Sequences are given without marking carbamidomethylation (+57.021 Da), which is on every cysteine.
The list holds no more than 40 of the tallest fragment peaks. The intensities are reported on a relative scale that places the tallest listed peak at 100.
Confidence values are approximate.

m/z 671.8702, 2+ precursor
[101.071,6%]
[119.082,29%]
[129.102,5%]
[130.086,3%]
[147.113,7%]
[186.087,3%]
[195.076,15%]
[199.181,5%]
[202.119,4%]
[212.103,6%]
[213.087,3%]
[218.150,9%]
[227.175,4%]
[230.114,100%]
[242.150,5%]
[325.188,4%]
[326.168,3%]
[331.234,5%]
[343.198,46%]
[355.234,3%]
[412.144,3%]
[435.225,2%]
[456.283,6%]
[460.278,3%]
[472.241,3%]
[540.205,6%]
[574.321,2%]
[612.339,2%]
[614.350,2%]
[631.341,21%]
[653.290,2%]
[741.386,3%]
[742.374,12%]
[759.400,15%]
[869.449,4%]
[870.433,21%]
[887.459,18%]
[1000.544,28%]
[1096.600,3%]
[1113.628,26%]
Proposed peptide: TQLLQQGNELAK (prob. 99%)
Theoretical neutral mass: 1341.7252 Da
Mass error: +0.5 ppm
Bonds covered: 10 of 11
From protein: Universal stress family protein (C7S16_5679, A0AAW9CQP1)
Taxon: Burkholderia thailandensis
Annotated peaks: 147.113 [y(1) +K] | 218.150 [y(2) +A] | 331.234 [y(3) +L] | 460.278 [y(4) +E] | 574.321 [y(5) +N] | 631.341 [y(6) +G] | 759.400 [y(7) +Q] | 887.459 [y(8) +Q] | 1000.544 [y(9) +L] | 1113.628 [y(10) +L] | 230.114 [b(2) +TQ] | 343.198 [b(3) +L] | 456.283 [b(4) +L] | 129.102 [y(1)-18] | 130.086 [y(1)-17] | 741.386 [y(7)-18] | 742.374 [y(7)-17] | 869.449 [y(8)-18] | 870.433 [y(8)-17] | 435.225 [y(8)-18^2] | 1096.600 [y(10)-17] | 612.339 [y(11)-18^2] | 212.103 [b(2)-18] | 213.087 [b(2)-17] | 325.188 [b(3)-18] | 326.168 [b(3)-17] | 202.119 [a(2)] | 186.087 [int QG] | 199.181 [int LL-28] | 227.175 [int LL] | 242.150 [int QL] | 355.234 [int QLL] | 101.071 [immonium Q]

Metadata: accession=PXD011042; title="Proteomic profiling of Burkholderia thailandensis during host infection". Species in the dataset: Homo sapiens and Burkholderia thailandensis. Click reaction with biotin-alkyne and streptavidin enrichment; short SDS-PAGE lane cut into 10 bands, in-gel trypsin digestion; nanoLC C18 coupled to Q Exactive, data-dependent top-15, label-free spectral counting. Recorded for this sample: extract: total lysate (input); fraction: gel band 10. Cleavage enzyme: trypsin. Instrument | Q Exactive.